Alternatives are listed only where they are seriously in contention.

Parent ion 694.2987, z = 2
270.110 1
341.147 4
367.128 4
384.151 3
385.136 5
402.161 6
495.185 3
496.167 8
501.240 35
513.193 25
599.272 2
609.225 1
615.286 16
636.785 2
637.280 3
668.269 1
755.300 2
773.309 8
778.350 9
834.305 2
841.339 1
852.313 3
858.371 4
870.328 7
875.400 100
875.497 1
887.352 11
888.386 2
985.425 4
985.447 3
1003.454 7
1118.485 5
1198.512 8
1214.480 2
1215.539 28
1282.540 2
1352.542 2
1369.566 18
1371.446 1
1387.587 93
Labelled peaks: 875.40 [y7], 1387.59 [prec], 501.24 [y4], 1215.54 [y10], 513.19 [b5], 615.29 [y5], 887.35 [b8], 778.35 [y6], 496.17 [b5-NH3], 773.31 [b7], 1198.51 [y10-NH3], 870.33 [b8-NH3], 1003.45 [y8], 385.14 [b4], 1118.49 [y9], 858.37 [y7-NH3], 367.13 [b4-H2O], 341.15 [internal PDQ], 985.45 [y8-H2O], 495.19 [b5-H2O], 599.27 [y10-H2O++], 636.79 [y11++], 755.30 [b7-H2O], 270.11 [b3]
Possible identities:
1. DGPDQPYNPNDR (prob. 99%)
Modified residues: none
Chemical formula: C57H82N18O23
Theoretical neutral mass: 1386.5800 Da
Precursor error: +2.0 ppm
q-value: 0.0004
Neutral mass: 1386.583 Da
Residues whose order the peaks leave open: P9-R12

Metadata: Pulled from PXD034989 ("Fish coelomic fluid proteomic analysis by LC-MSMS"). Recorded for this sample: organism: Oncorhynchus mykiss. Proteins were subjected to digestion with trypsin. Instrument | timsTOF Pro.